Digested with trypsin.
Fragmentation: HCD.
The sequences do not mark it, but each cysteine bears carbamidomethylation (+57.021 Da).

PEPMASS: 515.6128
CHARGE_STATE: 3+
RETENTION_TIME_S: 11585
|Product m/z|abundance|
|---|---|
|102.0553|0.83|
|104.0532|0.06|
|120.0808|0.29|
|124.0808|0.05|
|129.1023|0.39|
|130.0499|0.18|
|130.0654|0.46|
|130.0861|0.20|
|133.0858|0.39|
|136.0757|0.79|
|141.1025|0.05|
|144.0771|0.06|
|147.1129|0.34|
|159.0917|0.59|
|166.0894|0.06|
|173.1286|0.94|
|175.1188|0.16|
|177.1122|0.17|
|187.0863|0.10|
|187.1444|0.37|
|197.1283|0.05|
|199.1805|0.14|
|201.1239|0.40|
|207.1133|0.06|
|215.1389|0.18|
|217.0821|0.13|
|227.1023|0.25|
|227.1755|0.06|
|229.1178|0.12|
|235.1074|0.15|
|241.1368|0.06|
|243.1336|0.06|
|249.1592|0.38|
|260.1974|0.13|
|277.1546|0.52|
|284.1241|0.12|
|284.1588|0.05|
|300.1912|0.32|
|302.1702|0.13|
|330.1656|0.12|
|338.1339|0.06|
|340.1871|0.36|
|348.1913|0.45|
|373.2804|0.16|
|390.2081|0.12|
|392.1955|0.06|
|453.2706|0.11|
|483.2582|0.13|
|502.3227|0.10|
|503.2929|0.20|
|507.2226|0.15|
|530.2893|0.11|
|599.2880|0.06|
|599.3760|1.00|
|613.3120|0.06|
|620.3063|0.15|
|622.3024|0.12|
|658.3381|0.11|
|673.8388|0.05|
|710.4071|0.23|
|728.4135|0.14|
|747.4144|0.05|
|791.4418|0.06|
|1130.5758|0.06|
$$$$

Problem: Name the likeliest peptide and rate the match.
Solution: SLTLDTWEPELLK
ID confidence: secure

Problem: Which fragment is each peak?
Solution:
599.3760: y5
173.1286: a2
102.0553: immonium E
159.0917: immonium W
201.1239: b2
129.1023: y1-H2O
187.1444: y3²⁺
340.1871: internal PEL
147.1129: y1
300.1912: y5²⁺
710.4071: y6-H2O
130.0861: y1-NH3
373.2804: y3
728.4135: y6
302.1702: b3
260.1974: y2
330.1656: internal TLD
453.2706: internal PELL
530.2893: b5
502.3227: y4
613.3120: b6-H2O
1130.5758: y9
284.1588: b3-H2O

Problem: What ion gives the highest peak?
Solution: For m/z 599.3760, the assignment is y5: the last 5 residues (PELLK), charge 1+.

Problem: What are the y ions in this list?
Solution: y1, y2, y3, y4, y5, y6 and y9.

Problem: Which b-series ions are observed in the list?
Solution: b2, b3 and b5.

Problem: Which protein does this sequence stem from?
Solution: Arf-GAP with coiled-coil, ANK repeat and PH domain-containing protein 2 (ACAP2, Q15057), residues 453 to 465.